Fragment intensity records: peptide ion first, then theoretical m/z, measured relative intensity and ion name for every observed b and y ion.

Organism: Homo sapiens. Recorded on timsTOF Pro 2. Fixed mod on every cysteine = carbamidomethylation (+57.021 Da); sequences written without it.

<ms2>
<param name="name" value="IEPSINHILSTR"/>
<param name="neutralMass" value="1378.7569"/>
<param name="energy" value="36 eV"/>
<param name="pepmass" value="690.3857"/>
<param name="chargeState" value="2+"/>
<mz>363.199 476.283 589.367 726.426 840.469 953.553 1040.585 1137.637 1266.680</mz>
<height>100 70 80 61 98 97 77 87 8</height>
<annotation>"y3" "y4" "y5" "y6" "y7" "y8" "y9" "y10" "y11"</annotation>
</ms2>

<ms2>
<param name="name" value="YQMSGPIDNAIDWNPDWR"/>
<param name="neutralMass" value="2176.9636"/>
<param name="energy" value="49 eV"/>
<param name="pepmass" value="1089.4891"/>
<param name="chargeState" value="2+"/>
<mz>292.129 567.223 573.278 687.321 777.360 873.400 892.387 988.427 1006.430 1077.467 1172.548 1190.551 1605.700 1668.776</mz>
<height>100 39 66 15 38 53 48 18 25 40 14 29 27 35</height>
<annotation>"b2" "b5" "y4" "y5" "b7" "y6" "b8" "y7" "b9" "b10" "y9" "b11" "b14" "y14"</annotation>
</ms2>

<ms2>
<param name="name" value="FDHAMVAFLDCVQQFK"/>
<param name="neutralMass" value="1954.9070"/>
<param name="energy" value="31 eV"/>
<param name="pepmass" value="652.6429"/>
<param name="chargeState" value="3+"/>
<mz>294.181 400.162 405.202 422.240 460.210 462.716 471.199 550.298 574.266 592.792 602.239 649.367 701.308 772.345 809.397 919.413 924.424 1032.497 1037.508 1147.524</mz>
<height>75 37 58 84 63 71 52 51 4 40 56 41 42 61 77 72 100 41 21 44</height>
<annotation>"y2" "b3" "y6²⁺" "y3" "b8²⁺" "y7²⁺" "b4" "y4" "b10²⁺" "y9²⁺" "b5" "y5" "b6" "b7" "y6" "b8" "y7" "b9" "y8" "b10"</annotation>
</ms2>

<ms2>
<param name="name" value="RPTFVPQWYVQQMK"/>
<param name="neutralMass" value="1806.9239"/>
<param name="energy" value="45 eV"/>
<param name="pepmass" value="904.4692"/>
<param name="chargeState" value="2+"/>
<mz>406.212 502.277 534.270 601.346 633.339 698.398 826.457 982.482 1012.536 1175.600 1207.593 1274.668 1402.727</mz>
<height>77 56 52 39 70 40 100 48 76 35 39 25 81</height>
<annotation>"y3" "b4" "y4" "b5" "y5" "b6" "b7" "y7" "b8" "b9" "y9" "b10" "b11"</annotation>
</ms2>

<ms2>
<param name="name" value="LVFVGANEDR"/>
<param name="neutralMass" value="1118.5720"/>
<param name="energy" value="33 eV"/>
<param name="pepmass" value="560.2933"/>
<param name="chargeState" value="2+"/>
<mz>360.228 661.290 760.358 907.427 1006.495</mz>
<height>99 97 51 70 100</height>
<annotation>"b3" "y6" "y7" "y8" "y9"</annotation>
</ms2>

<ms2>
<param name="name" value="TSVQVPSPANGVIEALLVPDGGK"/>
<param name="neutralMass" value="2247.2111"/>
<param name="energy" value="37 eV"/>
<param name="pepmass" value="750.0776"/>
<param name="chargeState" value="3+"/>
<mz>416.214 473.235 515.282 572.304 685.388 699.367 775.433 796.420 798.472 867.457 867.475 869.509 998.552 1038.521 1111.636 1137.590</mz>
<height>35 100 37 55 84 35 35 46 26 35 38 31 42 29 44 28</height>
<annotation>"b4" "y5" "b5" "y6" "y7" "b7" "y16²⁺" "b8" "y8" "b9" "y18²⁺" "y9" "y10" "b11" "y11" "b12"</annotation>
</ms2>

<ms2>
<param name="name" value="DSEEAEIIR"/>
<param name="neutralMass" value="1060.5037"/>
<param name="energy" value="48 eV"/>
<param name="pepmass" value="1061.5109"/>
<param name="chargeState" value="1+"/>
<mz>532.189 601.367 661.231 774.315 859.452 887.399 946.484</mz>
<height>70 59 58 100 54 16 49</height>
<annotation>"b5" "y5" "b6" "b7" "y7" "b8" "y8"</annotation>
</ms2>

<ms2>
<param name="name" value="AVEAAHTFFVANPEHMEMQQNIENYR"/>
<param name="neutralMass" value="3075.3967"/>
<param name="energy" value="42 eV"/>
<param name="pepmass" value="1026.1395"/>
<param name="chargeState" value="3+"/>
<mz>338.182 371.193 579.289 581.268 680.336 694.352 909.898 936.453 974.473 1249.565</mz>
<height>100 62 82 41 36 50 69 97 14 43</height>
<annotation>"y2" "b4" "b6" "y4" "b7" "y5" "y14²⁺" "y7" "b9" "y20²⁺"</annotation>
</ms2>

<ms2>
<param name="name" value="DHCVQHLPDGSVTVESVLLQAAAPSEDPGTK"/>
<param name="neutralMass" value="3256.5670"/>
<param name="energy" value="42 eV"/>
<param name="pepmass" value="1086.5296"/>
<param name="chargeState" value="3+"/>
<mz>402.235 415.698 512.192 517.262 522.254 723.825 830.389 837.881 890.394 901.426 906.473 930.931 972.463 987.447 987.473 1043.500 1044.015 1102.474 1108.044 1143.563 1159.495 1171.559 1179.081 1214.600 1263.126 1284.643 1306.642</mz>
<height>54 6 64 22 34 48 98 65 35 70 61 34 70 6 50 49 40 76 69 65 50 76 55 100 30 52 39</height>
<annotation>"y4" "y8²⁺" "b4" "y5" "y11²⁺" "b13²⁺" "y8" "b15²⁺" "b7" "y9" "y18²⁺" "b17²⁺" "y10" "b8" "b18²⁺" "y11" "b19²⁺" "b9" "b20²⁺" "b21²⁺" "b10" "y12" "b22²⁺" "b23²⁺" "b24²⁺" "y13" "b25²⁺"</annotation>
</ms2>

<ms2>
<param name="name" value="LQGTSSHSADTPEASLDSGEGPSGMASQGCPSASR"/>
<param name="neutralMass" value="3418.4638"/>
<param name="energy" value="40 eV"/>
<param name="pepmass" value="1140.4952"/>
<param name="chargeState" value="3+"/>
<mz>487.251 517.273 574.283 648.277 696.803 725.314 735.329 789.835 798.374 818.346 861.862 862.384 949.416 1020.453 1054.952 1208.515 1218.524 1295.547 1343.580 1372.091 1392.599</mz>
<height>58 39 28 45 69 13 40 100 57 55 36 35 43 51 52 44 69 26 62 81 14</height>
<annotation>"b5" "y5" "b6" "y13²⁺" "y14²⁺" "y15²⁺" "b15²⁺" "y16²⁺" "b8" "y17²⁺" "y18²⁺" "y8" "y9" "y10" "y22²⁺" "y12" "y25²⁺" "y13" "b28²⁺" "b29²⁺" "y14"</annotation>
</ms2>